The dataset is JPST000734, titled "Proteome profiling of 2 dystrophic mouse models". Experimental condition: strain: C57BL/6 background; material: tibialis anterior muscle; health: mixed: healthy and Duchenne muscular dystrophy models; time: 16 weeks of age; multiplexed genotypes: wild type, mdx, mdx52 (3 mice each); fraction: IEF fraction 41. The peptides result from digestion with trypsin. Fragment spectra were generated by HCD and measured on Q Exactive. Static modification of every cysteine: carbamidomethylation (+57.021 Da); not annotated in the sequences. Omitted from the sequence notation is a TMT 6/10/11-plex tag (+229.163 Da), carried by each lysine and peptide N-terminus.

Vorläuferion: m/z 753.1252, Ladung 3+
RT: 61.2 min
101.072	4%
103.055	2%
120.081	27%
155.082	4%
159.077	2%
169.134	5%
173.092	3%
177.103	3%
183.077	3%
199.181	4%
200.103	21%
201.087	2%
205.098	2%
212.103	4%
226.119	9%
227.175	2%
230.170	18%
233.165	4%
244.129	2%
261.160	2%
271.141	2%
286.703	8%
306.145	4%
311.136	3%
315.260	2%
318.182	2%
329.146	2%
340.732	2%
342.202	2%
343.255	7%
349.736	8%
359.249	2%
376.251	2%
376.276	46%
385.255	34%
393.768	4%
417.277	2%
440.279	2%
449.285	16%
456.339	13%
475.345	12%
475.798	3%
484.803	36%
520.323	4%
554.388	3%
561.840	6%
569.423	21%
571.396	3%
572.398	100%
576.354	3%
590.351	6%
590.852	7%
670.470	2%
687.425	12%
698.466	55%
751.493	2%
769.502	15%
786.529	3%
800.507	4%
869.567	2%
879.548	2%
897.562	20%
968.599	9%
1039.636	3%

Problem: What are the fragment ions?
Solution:
y1 +K	376.276
y2 +V	475.345
y3 +P	572.398
y3(2+)	286.703
y4 +D	687.425
y5 +L	800.507
b1 +L	343.255
b2 +L	456.339
b3 +L	569.423
b4 +E	698.466
b5 +A	769.502
b6 +Q	897.562
b7 +A	968.599
b8 +A	1039.636
y1-17	359.249
y3-18	554.388
b5-18	751.493
b6-18	879.548
a1	315.260
a4	670.470
a6	869.567
AT-18 internal	155.082
TG internal	159.077
AT internal	173.092
GF-28 internal	177.103
EA-18 internal	183.077
LL-28 internal	199.181
AQ internal	200.103
EA internal	201.087
GF internal	205.098
AAT-18 internal	226.119
LL internal	227.175
FL-28 internal	233.165
AAT internal	244.129
FL internal	261.160
AQA internal	271.141
TGF internal	306.145
EAQ-18 internal	311.136
GFL internal	318.182
EAQ internal	329.146
LLD internal	342.202
imm. Q	101.072
imm. F	120.081
tag ion	230.170

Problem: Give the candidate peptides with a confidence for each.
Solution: LLLEAQAATGFLLDPVK
Confidence: 99%

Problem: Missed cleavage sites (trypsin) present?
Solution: None present.